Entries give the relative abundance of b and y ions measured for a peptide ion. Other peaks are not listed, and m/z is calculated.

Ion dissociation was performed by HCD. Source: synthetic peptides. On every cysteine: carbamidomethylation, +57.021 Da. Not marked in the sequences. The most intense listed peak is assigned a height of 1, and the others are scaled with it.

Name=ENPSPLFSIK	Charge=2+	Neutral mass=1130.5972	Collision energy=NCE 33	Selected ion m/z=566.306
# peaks
mz:147.113 | rel:0.22 | annotation:y1
mz:244.093 | rel:0.19 | annotation:b2
mz:260.197 | rel:0.08 | annotation:y2
mz:347.229 | rel:0.16 | annotation:y3
mz:352.721 | rel:0.20 | annotation:y6^2
mz:396.237 | rel:0.03 | annotation:y7^2
mz:444.763 | rel:0.30 | annotation:y8^2
mz:494.297 | rel:0.22 | annotation:y4
mz:607.381 | rel:0.08 | annotation:y5
mz:704.434 | rel:1.00 | annotation:y6
mz:791.466 | rel:0.33 | annotation:y7
mz:888.519 | rel:0.76 | annotation:y8
$$$$

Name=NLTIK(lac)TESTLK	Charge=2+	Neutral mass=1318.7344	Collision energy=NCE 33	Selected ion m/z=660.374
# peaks
mz:147.113 | rel:0.12 | annotation:y1
mz:228.134 | rel:0.78 | annotation:b2
mz:260.197 | rel:0.06 | annotation:y2
mz:329.182 | rel:0.20 | annotation:b3
mz:361.245 | rel:0.08 | annotation:y3
mz:439.745 | rel:0.07 | annotation:y7^2
mz:442.266 | rel:0.01 | annotation:b4
mz:448.277 | rel:0.20 | annotation:y4
mz:496.287 | rel:0.06 | annotation:y8^2
mz:546.811 | rel:0.02 | annotation:y9^2
mz:577.319 | rel:0.16 | annotation:y5
mz:642.382 | rel:0.07 | annotation:b5
mz:678.367 | rel:0.56 | annotation:y6
mz:878.483 | rel:0.95 | annotation:y7
mz:959.504 | rel:0.06 | annotation:b8
mz:991.567 | rel:0.52 | annotation:y8
mz:1092.615 | rel:1.00 | annotation:y9
mz:1205.699 | rel:0.01 | annotation:y10
$$$$

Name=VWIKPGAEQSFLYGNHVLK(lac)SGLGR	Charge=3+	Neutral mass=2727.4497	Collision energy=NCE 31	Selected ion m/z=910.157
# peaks
mz:175.119 | rel:0.20 | annotation:y1
mz:232.140 | rel:0.04 | annotation:y2
mz:286.155 | rel:1.00 | annotation:b2
mz:399.239 | rel:0.14 | annotation:b3
mz:402.246 | rel:0.05 | annotation:y4
mz:489.278 | rel:0.10 | annotation:y5
mz:505.277 | rel:0.02 | annotation:b9^2
mz:519.806 | rel:0.03 | annotation:y9^2
mz:527.334 | rel:0.02 | annotation:b4
mz:548.793 | rel:0.01 | annotation:b10^2
mz:576.828 | rel:0.05 | annotation:y10^2
mz:605.339 | rel:0.07 | annotation:y11^2
mz:622.327 | rel:0.01 | annotation:b11^2
mz:681.408 | rel:0.01 | annotation:b6
mz:689.394 | rel:0.15 | annotation:y6
mz:752.445 | rel:0.02 | annotation:b7
mz:802.478 | rel:0.13 | annotation:y7
mz:860.462 | rel:0.02 | annotation:y15^2
mz:901.547 | rel:0.18 | annotation:y8
mz:914.462 | rel:0.01 | annotation:b16^2
mz:1020.539 | rel:0.01 | annotation:b18^2
mz:1024.532 | rel:0.01 | annotation:y18^2
mz:1038.605 | rel:0.06 | annotation:y9
mz:1053.042 | rel:0.02 | annotation:y19^2
mz:1096.579 | rel:0.01 | annotation:b10
mz:1101.569 | rel:0.71 | annotation:y20^2
mz:1152.648 | rel:0.04 | annotation:y10
mz:1165.616 | rel:0.06 | annotation:y21^2
mz:1209.670 | rel:0.09 | annotation:y11
mz:1222.158 | rel:0.01 | annotation:y22^2
mz:1277.676 | rel:0.01 | annotation:b23^2
mz:1315.198 | rel:0.03 | annotation:y23^2
mz:1356.731 | rel:0.01 | annotation:b12
mz:1372.733 | rel:0.06 | annotation:y12
mz:1485.817 | rel:0.02 | annotation:y13
mz:1719.918 | rel:0.02 | annotation:y15
mz:1847.976 | rel:0.01 | annotation:y16
$$$$

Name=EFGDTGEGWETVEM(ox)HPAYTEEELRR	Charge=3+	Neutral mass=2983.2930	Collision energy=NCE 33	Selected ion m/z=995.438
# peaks
mz:175.119 | rel:0.61 | annotation:y1
mz:444.304 | rel:0.19 | annotation:y3
mz:449.167 | rel:0.16 | annotation:b4
mz:632.320 | rel:1.00 | annotation:y10^2
mz:700.849 | rel:0.21 | annotation:y11^2
mz:938.947 | rel:0.60 | annotation:y15^2
mz:1003.468 | rel:0.34 | annotation:y16^2
mz:1125.018 | rel:0.41 | annotation:y18^2
$$$$

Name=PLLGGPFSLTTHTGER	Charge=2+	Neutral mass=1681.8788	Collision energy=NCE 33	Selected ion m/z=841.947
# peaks
mz:175.119 | rel:0.23 | annotation:y1
mz:211.144 | rel:0.72 | annotation:b2
mz:324.228 | rel:0.10 | annotation:b3
mz:361.183 | rel:0.07 | annotation:y3
mz:381.250 | rel:0.07 | annotation:b4
mz:438.271 | rel:0.03 | annotation:b5
mz:462.231 | rel:0.15 | annotation:y4
mz:599.290 | rel:0.13 | annotation:y5
mz:623.315 | rel:0.15 | annotation:y11^2
mz:651.826 | rel:0.14 | annotation:y12^2
mz:680.336 | rel:0.18 | annotation:y13^2
mz:682.392 | rel:0.07 | annotation:b7
mz:700.337 | rel:0.19 | annotation:y6
mz:736.878 | rel:0.30 | annotation:y14^2
mz:793.420 | rel:0.07 | annotation:y15^2
mz:801.385 | rel:0.37 | annotation:y7
mz:914.469 | rel:0.27 | annotation:y8
mz:1001.501 | rel:0.34 | annotation:y9
mz:1148.569 | rel:0.14 | annotation:y10
mz:1245.622 | rel:0.57 | annotation:y11
mz:1302.644 | rel:0.32 | annotation:y12
mz:1359.665 | rel:1.00 | annotation:y13
mz:1472.749 | rel:0.44 | annotation:y14
mz:1585.833 | rel:0.04 | annotation:y15
$$$$

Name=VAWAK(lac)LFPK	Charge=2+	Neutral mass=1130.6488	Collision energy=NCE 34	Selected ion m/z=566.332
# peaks
mz:147.113 | rel:0.50 | annotation:y1
mz:171.113 | rel:0.47 | annotation:b2
mz:244.166 | rel:1.00 | annotation:y2
mz:357.192 | rel:0.08 | annotation:b3
mz:391.234 | rel:0.56 | annotation:y3
mz:481.279 | rel:0.13 | annotation:y7^2
mz:504.318 | rel:0.20 | annotation:y4
mz:704.434 | rel:0.43 | annotation:y5
mz:775.471 | rel:0.88 | annotation:y6
mz:961.551 | rel:0.54 | annotation:y7
mz:1032.588 | rel:0.24 | annotation:y8
$$$$

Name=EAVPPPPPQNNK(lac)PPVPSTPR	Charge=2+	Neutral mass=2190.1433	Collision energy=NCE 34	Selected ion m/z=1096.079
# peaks
mz:175.119 | rel:0.18 | annotation:y1
mz:201.087 | rel:0.16 | annotation:b2
mz:557.304 | rel:0.57 | annotation:y5
mz:800.926 | rel:0.75 | annotation:y14^2
mz:849.452 | rel:1.00 | annotation:y15^2
mz:897.979 | rel:0.21 | annotation:y16^2
mz:946.505 | rel:0.22 | annotation:y17^2
mz:1503.791 | rel:0.24 | annotation:y13
mz:1600.844 | rel:0.16 | annotation:y14
mz:1697.897 | rel:0.27 | annotation:y15
$$$$

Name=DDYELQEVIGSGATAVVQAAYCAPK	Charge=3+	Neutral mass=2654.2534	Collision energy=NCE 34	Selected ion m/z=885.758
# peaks
mz:147.113 | rel:0.79 | annotation:y1
mz:231.061 | rel:0.14 | annotation:b2
mz:244.166 | rel:1.00 | annotation:y2
mz:315.203 | rel:0.34 | annotation:y3
mz:394.124 | rel:0.38 | annotation:b3
mz:475.233 | rel:0.32 | annotation:y4
mz:523.167 | rel:0.51 | annotation:b4
mz:636.251 | rel:0.27 | annotation:b5
mz:638.297 | rel:0.40 | annotation:y5
mz:709.334 | rel:0.64 | annotation:y6
mz:780.371 | rel:0.66 | annotation:y7
mz:893.352 | rel:0.38 | annotation:b7
mz:908.429 | rel:0.69 | annotation:y8
mz:992.421 | rel:0.28 | annotation:b8
mz:1007.498 | rel:0.92 | annotation:y9
mz:1105.505 | rel:0.23 | annotation:b9
mz:1106.566 | rel:0.28 | annotation:y10
mz:1177.603 | rel:0.29 | annotation:y11
mz:1278.651 | rel:0.16 | annotation:y12
mz:1550.763 | rel:0.18 | annotation:y16
$$$$